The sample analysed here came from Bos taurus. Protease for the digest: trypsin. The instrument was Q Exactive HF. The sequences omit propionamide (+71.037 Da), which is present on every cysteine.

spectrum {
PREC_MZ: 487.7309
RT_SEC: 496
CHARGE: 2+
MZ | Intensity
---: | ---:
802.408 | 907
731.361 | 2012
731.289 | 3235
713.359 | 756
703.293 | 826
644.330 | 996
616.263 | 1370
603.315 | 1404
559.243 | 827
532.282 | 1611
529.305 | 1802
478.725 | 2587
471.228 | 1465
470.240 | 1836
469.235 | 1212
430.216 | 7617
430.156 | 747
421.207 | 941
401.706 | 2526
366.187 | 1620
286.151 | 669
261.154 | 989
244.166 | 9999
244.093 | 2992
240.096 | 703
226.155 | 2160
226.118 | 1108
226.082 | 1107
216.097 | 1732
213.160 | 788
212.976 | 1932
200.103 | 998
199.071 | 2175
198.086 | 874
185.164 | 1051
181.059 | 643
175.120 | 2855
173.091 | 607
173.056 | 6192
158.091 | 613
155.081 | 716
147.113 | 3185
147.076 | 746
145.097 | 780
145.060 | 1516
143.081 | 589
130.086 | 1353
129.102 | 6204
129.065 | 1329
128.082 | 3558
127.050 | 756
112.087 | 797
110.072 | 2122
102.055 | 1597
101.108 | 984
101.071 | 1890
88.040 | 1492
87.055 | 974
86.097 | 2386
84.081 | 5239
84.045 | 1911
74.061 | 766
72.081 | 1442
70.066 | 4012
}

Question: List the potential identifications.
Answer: DGASDREPK, 99%

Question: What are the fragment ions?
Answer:
y2	244.17
y8^2	430.22
y1-H2O	129.10
b2	173.06
Imm-K-NH3	84.08
Imm-P	70.07
b7	731.29
y1	147.11
b3	244.09
prec-H2O^2	478.73
y7^2	401.71
y2-H2O	226.16
y6	731.36
Imm-E-H2O	84.05
internal GA-CO	101.07
y4	529.31
a3	216.10
y6^2	366.19
Imm-E	102.06
a2	145.06
a1	88.04
y1-NH3	130.09
internal GA	129.07
b3-H2O	226.08
y5	644.33
Imm-K	101.11
y8-H2O^2	421.21
y7	802.41
Imm-R-NH3	112.09
y6-H2O	713.36
internal RE	286.15

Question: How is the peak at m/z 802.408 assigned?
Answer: m/z 802.408 = y7; the last 7 residues (ASDREPK), charge 1+.

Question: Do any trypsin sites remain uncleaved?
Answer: 1, after R6.

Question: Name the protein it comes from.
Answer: Ethanolamine kinase (CHKA, A0A3Q1LRY5), residues 153 to 161.

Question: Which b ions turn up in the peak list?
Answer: b2, b3 and b7.